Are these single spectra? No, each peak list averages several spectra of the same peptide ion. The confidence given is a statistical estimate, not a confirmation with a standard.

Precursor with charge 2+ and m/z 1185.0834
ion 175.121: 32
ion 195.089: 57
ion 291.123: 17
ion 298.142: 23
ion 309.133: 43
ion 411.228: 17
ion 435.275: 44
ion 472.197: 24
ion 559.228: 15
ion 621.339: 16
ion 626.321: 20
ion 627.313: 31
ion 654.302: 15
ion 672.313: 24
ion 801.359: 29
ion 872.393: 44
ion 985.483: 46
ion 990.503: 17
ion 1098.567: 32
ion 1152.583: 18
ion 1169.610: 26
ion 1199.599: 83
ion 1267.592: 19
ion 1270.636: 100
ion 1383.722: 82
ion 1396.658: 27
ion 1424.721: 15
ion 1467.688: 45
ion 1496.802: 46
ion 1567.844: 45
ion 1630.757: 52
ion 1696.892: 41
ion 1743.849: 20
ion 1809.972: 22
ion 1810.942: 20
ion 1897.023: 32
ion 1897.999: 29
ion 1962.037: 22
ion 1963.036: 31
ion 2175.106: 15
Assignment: GHNYSLEALLAGN(+0.98)YLMADLFR - very strong, 99%
PTMs: deamidation on N13
Chemical formula: C107H161N27O32S
Explained intensity: 43%
Source protein: Phosphatidylserine decarboxylase proenzyme (psd, P0A8K1)
Protein's organism: Escherichia coli
Order not shown by the fragments: G1-H2, G12-M16, A17-D18, L19-F20
Fragment ions:
175.121	y1
195.089	b2
291.123	b3-H2O
309.133	b3
435.275	y3
472.197	b4
559.228	b5
621.339	y5
627.313	y11-H2O++
654.302	b6-H2O
672.313	b6
801.359	b7
872.393	b8
985.483	b9
1098.567	b10
1152.583	b11-NH3
1169.610	b11
1810.942	y16
1897.999	y17
2175.106	y19

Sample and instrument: This one is from Escherichia coli. The peptide ions were fragmented by HCD.